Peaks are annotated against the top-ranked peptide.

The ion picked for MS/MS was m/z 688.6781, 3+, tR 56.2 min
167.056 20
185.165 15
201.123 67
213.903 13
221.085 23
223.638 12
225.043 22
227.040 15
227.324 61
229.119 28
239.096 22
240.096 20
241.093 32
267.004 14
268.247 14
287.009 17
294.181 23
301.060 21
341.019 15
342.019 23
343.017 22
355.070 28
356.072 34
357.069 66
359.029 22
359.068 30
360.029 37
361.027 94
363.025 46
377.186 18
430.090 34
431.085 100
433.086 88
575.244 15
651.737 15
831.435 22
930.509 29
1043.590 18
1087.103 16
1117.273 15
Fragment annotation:
- a2+, 201.123
- b2+, 229.119
- y2+, 294.181
- y6+, 831.435
- y7+, 930.509
- y8+, 1043.590
Plausible peptides:
1) DLDSQTMMVLVNYIFFK - high
Calculated mass: 2063.0108 Da
Share of listed intensity explained: 15%
Backbone bonds with an ion: 5 of 16
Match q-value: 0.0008
Order taken from the database: D1-L2, D3-V9, N12-F15, F16-K17

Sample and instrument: Tissue samples come in paired C and N pieces from nine donors (G2–G10), possibly cancer and adjacent normal tissue. Plasma and RB samples were processed in triplicate with additional pretreatment variants (SMSC, RPR). Conditions of this sample: material: plasma. Digestion protease: trypsin. The peptide ions were fragmented by HCD.